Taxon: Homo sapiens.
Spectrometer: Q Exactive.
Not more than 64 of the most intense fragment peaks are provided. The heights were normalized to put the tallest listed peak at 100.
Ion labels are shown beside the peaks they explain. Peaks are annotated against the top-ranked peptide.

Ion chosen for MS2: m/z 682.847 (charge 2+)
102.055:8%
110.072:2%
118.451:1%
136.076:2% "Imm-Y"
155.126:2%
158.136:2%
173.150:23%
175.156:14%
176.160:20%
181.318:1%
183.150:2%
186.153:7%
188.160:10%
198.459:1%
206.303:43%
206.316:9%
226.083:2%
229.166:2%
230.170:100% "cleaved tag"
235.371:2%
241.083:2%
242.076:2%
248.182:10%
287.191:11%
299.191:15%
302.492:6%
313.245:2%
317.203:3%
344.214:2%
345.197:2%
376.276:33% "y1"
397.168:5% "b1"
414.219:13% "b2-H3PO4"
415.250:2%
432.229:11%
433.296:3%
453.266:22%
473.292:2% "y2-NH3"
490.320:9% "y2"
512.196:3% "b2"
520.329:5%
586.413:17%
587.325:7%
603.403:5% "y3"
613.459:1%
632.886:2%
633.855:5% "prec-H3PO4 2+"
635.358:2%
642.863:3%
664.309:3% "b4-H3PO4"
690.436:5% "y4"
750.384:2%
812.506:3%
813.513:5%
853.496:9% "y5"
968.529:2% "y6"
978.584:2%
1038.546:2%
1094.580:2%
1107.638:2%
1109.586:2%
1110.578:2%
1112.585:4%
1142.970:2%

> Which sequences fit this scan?
- (+229.16)-S(+79.97)DYSLNK(+229.16) [very high, 99%]

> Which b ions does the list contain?
b1 and b2.